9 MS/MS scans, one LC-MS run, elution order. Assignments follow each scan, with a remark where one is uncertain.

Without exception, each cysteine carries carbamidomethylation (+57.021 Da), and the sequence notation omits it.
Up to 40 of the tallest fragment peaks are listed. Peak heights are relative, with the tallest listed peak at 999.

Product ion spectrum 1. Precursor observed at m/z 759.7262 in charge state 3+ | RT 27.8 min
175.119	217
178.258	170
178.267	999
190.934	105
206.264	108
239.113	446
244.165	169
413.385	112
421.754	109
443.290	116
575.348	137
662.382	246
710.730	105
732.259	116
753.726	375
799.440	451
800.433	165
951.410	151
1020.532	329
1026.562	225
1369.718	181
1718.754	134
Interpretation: HTALAANTQSQQNIHTTTLAR (0.90)
Elemental formula: C94H157N33O33 | Mass error: -2.4 ppm
Fragment annotation:
175.119	217	y1
178.258	170	none
178.267	999	none
190.934	105	none
206.264	108	none
239.113	446	b2
244.165	169	none
413.385	112	none
421.754	109	none
443.290	116	none
575.348	137	none
662.382	246	y6
710.730	105	none
732.259	116	none
753.726	375	prec-H2O³⁺
799.440	451	y7
800.433	165	none
951.410	151	none
1020.532	329	none
1026.562	225	y9
1369.718	181	y12
1718.754	134	none

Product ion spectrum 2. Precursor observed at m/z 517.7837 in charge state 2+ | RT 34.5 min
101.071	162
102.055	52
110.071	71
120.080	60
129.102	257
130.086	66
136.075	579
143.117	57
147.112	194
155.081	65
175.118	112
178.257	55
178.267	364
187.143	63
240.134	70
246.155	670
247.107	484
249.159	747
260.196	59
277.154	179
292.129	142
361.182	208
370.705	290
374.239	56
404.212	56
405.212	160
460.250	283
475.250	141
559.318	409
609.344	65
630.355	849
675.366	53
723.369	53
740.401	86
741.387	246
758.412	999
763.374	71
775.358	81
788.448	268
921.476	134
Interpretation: LYQAVVDAR (0.99)
Elemental formula: C46H75N13O14 | Mass error: -2.7 ppm
Fragment annotation:
101.071	162	Q immonium
102.055	52	none
110.071	71	none
120.080	60	none
129.102	257	none
130.086	66	none
136.075	579	Y immonium
143.117	57	none
147.112	194	none
155.081	65	none
175.118	112	y1
178.257	55	none
178.267	364	none
187.143	63	none
240.134	70	none
246.155	670	y2
247.107	484	none
249.159	747	a2
260.196	59	none
277.154	179	b2
292.129	142	int(YQ)
361.182	208	y3
370.705	290	y7-H2O²⁺
374.239	56	none
404.212	56	none
405.212	160	b3
460.250	283	y4
475.250	141	none
559.318	409	y5
609.344	65	none
630.355	849	y6
675.366	53	none
723.369	53	none
740.401	86	y7-H2O
741.387	246	y7-NH3
758.412	999	y7
763.374	71	none
775.358	81	none
788.448	268	none
921.476	134	y8

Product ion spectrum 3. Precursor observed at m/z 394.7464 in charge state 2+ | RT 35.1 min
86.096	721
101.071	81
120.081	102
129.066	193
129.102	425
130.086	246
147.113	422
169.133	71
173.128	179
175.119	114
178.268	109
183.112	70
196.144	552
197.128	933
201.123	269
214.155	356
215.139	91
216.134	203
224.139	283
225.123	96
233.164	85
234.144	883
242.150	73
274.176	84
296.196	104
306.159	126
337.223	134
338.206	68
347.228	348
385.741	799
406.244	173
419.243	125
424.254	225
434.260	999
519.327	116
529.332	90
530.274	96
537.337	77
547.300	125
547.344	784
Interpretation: QILSLSK (0.95)
Elemental formula: C35H65N9O11 | Mass error: -2.7 ppm
Fragment annotation:
86.096	721	L/I immonium
101.071	81	a1
120.081	102	none
129.066	193	none
129.102	425	y1-H2O
130.086	246	y1-NH3
147.113	422	y1
169.133	71	none
173.128	179	int(LS-CO)
175.119	114	none
178.268	109	none
183.112	70	int(LS-H2O)
196.144	552	none
197.128	933	none
201.123	269	int(LS)
214.155	356	a2
215.139	91	none
216.134	203	y2-H2O
224.139	283	b2-H2O
225.123	96	b2-NH3
233.164	85	none
234.144	883	y2
242.150	73	b2
274.176	84	y5²⁺
296.196	104	none
306.159	126	none
337.223	134	b3-H2O
338.206	68	b3-NH3
347.228	348	y3
385.741	799	prec-H2O²⁺
406.244	173	none
419.243	125	none
424.254	225	b4-H2O
434.260	999	y4
519.327	116	none
529.332	90	y5-H2O
530.274	96	none
537.337	77	b5-H2O
547.300	125	none
547.344	784	y5

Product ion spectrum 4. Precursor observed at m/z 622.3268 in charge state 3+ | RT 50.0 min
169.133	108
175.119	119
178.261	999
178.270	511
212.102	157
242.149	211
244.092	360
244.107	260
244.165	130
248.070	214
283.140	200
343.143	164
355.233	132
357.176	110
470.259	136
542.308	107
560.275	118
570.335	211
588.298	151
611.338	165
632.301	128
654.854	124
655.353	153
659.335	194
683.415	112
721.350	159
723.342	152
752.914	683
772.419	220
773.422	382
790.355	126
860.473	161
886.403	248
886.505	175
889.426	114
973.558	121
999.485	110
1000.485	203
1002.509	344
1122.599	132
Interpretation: CSLPVSVGSSAHLPQGLR (0.90)
Elemental formula: C79H133N25O25S | Mass error: -2.1 ppm
Fragment annotation:
169.133	108	none
175.119	119	y1
178.261	999	none
178.270	511	none
212.102	157	none
242.149	211	none
244.092	360	none
244.107	260	none
244.165	130	none
248.070	214	b2
283.140	200	int(PQG)
343.143	164	b3-H2O
355.233	132	none
357.176	110	none
470.259	136	none
542.308	107	none
560.275	118	none
570.335	211	y5
588.298	151	none
611.338	165	y12²⁺
632.301	128	none
654.854	124	y13²⁺
655.353	153	y13²⁺+i
659.335	194	none
683.415	112	y6
721.350	159	none
723.342	152	none
752.914	683	y15²⁺
772.419	220	none
773.422	382	none
790.355	126	none
860.473	161	none
886.403	248	none
886.505	175	none
889.426	114	none
973.558	121	none
999.485	110	none
1000.485	203	none
1002.509	344	none
1122.599	132	y11
Another precursor seems to contribute: DGALLIAGSEAPK [z=2] - b3 244.092, y2 244.165, b4 357.176, b5 470.259, y6 588.298, y7 659.335, y8 772.419

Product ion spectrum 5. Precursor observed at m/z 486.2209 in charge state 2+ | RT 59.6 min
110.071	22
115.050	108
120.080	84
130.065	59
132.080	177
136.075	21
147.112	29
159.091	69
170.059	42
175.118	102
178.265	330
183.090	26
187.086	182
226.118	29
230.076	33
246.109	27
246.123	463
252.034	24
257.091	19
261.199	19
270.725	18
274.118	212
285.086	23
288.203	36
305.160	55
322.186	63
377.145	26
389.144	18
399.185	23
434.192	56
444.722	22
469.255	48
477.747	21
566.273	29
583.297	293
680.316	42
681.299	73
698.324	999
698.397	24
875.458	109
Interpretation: SWDNFFR (0.99)
Elemental formula: C46H58N12O12 | Mass error: -2.5 ppm
Fragment annotation:
110.071	22	none
115.050	108	none
120.080	84	F immonium
130.065	59	none
132.080	177	none
136.075	21	none
147.112	29	none
159.091	69	W immonium
170.059	42	none
175.118	102	y1
178.265	330	none
183.090	26	none
187.086	182	none
226.118	29	none
230.076	33	int(DN)
246.109	27	none
246.123	463	a2
252.034	24	none
257.091	19	none
261.199	19	none
270.725	18	none
274.118	212	b2
285.086	23	none
288.203	36	none
305.160	55	y2-NH3
322.186	63	y2
377.145	26	int(DNF)
389.144	18	b3
399.185	23	none
434.192	56	y6-NH3²⁺
444.722	22	none
469.255	48	y3
477.747	21	none
566.273	29	y4-NH3
583.297	293	y4
680.316	42	y5-H2O
681.299	73	y5-NH3
698.324	999	y5
698.397	24	none
875.458	109	none

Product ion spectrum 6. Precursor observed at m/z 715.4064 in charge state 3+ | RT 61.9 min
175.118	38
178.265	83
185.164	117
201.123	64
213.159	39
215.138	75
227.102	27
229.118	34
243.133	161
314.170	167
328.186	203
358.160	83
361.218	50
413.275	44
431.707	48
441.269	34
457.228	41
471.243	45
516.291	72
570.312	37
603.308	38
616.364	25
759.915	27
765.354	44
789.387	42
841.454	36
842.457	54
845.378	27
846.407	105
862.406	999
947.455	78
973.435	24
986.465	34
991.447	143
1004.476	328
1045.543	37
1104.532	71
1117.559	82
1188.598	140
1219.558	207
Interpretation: VTGAALIPPPGGTSLKPLGQAAQ (0.60)
Fragment annotation:
175.118	38	none
178.265	83	none
185.164	117	none
201.123	64	b2
213.159	39	none
215.138	75	none
227.102	27	none
229.118	34	none
243.133	161	none
314.170	167	none
328.186	203	none
358.160	83	none
361.218	50	none
413.275	44	none
431.707	48	none
441.269	34	none
457.228	41	none
471.243	45	none
516.291	72	none
570.312	37	none
603.308	38	none
616.364	25	none
759.915	27	y16²⁺
765.354	44	none
789.387	42	none
841.454	36	none
842.457	54	none
845.378	27	none
846.407	105	none
862.406	999	none
947.455	78	none
973.435	24	none
986.465	34	none
991.447	143	none
1004.476	328	none
1045.543	37	none
1104.532	71	none
1117.559	82	none
1188.598	140	none
1219.558	207	none
Another precursor seems to contribute: LEALGTGWEELGR [z=2] - y1 175.118, b2 243.133, b3 314.170, y5 603.308, y6 789.387, y7 846.407, y8 947.455, y9 1004.476, y10 1117.559, y11 1188.598

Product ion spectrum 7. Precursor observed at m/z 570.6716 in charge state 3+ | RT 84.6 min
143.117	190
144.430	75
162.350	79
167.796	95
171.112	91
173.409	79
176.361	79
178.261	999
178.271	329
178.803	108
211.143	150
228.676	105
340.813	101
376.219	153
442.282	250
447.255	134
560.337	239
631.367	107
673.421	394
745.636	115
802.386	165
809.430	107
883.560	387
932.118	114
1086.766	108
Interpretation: GLLAEELTPLILATQK (0.90)
Elemental formula: C78H136N18O24 | Mass error: -2.6 ppm
Fragment annotation:
143.117	190	a2
144.430	75	none
162.350	79	none
167.796	95	none
171.112	91	b2
173.409	79	none
176.361	79	none
178.261	999	none
178.271	329	none
178.803	108	none
211.143	150	int(PL)
228.676	105	none
340.813	101	none
376.219	153	y3
442.282	250	y8²⁺
447.255	134	y4
560.337	239	y5
631.367	107	none
673.421	394	y6
745.636	115	none
802.386	165	none
809.430	107	b8-H2O
883.560	387	y8
932.118	114	none
1086.766	108	none

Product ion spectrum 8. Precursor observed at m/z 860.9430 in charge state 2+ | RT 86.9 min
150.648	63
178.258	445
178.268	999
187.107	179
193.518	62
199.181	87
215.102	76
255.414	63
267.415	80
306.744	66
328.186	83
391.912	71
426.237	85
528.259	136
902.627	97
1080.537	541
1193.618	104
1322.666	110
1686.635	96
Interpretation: DVLAEIPDQLVSYMK (0.90)
Elemental formula: C77H125N17O25S | Mass error: -2.3 ppm
Fragment annotation:
150.648	63	none
178.258	445	none
178.268	999	none
187.107	179	a2
193.518	62	none
199.181	87	none
215.102	76	b2
255.414	63	none
267.415	80	none
306.744	66	none
328.186	83	b3
391.912	71	none
426.237	85	none
528.259	136	b5
902.627	97	none
1080.537	541	y9
1193.618	104	none
1322.666	110	y11
1686.635	96	none

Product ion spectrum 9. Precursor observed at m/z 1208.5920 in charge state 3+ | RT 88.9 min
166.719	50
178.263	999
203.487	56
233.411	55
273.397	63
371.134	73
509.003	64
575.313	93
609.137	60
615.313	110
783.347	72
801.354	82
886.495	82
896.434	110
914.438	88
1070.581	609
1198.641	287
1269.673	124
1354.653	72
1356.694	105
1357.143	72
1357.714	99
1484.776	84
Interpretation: EGSLGDELLPLGFAEPEQQEGASAGAPSPTLELASR (0.90)
Elemental formula: C156H247N41O58 | Mass error: -2.7 ppm
Fragment annotation:
166.719	50	none
178.263	999	none
203.487	56	none
233.411	55	none
273.397	63	none
371.134	73	none
509.003	64	none
575.313	93	y5
609.137	60	none
615.313	110	int(PLGFAE)
783.347	72	b8-H2O
801.354	82	b8
886.495	82	y8
896.434	110	b9-H2O
914.438	88	b9
1070.581	609	y10
1198.641	287	y12
1269.673	124	y13
1354.653	72	none
1356.694	105	y14
1357.143	72	none
1357.714	99	none
1484.776	84	y16

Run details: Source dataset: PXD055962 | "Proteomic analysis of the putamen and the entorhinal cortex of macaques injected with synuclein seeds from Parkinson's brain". Baboons were injected in the striatum with small or large alpha-synuclein proteopathic seeds purified from Parkinson's disease brains to study prion-like spreading in primates. Proteomics of the putamen (local) and entorhinal cortex (distant) was performed to assess temporal and spatial responses to seed injection. The sample: organism: Papio (baboon). Cleavage enzyme: trypsin. Setup: Orbitrap Fusion Lumos, HCD.